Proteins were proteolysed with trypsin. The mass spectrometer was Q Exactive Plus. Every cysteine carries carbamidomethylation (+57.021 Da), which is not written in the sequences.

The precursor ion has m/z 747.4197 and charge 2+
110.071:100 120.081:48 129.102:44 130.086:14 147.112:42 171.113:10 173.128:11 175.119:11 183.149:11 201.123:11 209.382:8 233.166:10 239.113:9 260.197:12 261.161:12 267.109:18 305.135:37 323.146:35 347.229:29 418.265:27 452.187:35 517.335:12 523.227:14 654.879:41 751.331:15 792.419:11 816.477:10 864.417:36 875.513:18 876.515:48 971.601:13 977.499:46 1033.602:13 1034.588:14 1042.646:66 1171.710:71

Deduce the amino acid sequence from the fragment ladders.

A neutral mass of 1492.825 Da follows from the precursor at m/z 747.4197 with charge 2+.

With water plus a proton (19.018) as the starting point, the y ladder from the C-terminus reads:
y1 147.112: +128.094 = K
y2 260.197: +113.085 = L/I
y3 347.229: +87.032 = S
y4 418.265: +71.036 = A
y5 517.335: +99.070 = V
y 971.601: +454.266 = an unresolved gap
y 1042.646: +71.045 = A
Final y -> MH+: 451.19 = an unresolved gap

b series | from N-terminus | start H+ (1.007):
b 323.146: +322.139 = an unresolved gap
b 452.187: +129.041 = E
b 523.227: +71.040 = A
b 751.331: +228.104 = a gap, perhaps D + L/I, or E + V, or M + P, or N + N
b 864.417: +113.086 = L/I
b 977.499: +113.082 = L/I

So far the sequence reads [gap 322.139]EA[gap 228.104]LLVASLK, with masses in place of the unread parts. I and L are not distinguished.

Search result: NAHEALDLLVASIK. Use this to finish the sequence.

322.139: NAH, 322.139 by calculation
228.104: LD, 228.111 by calculation
The peptide's calculated mass is 1492.825 Da.

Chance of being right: 99%
Fragment annotation: imm H at 110.071, y1-H2O at 129.102, y1-NH3 at 130.086, y1 at 147.112, internal-VA at 171.113, internal-SI-CO at 173.128, internal-SI at 201.123, internal-HE-CO at 239.113, y2 at 260.197, internal-HE at 267.109, b3-H2O at 305.135, b3 at 323.146, y3 at 347.229, y4 at 418.265, b4 at 452.187, y5 at 517.335, b5 at 523.227, y12++ at 654.879, b7 at 751.331, b8 at 864.417, y9 at 971.601, b9 at 977.499, y10 at 1042.646, y11 at 1171.710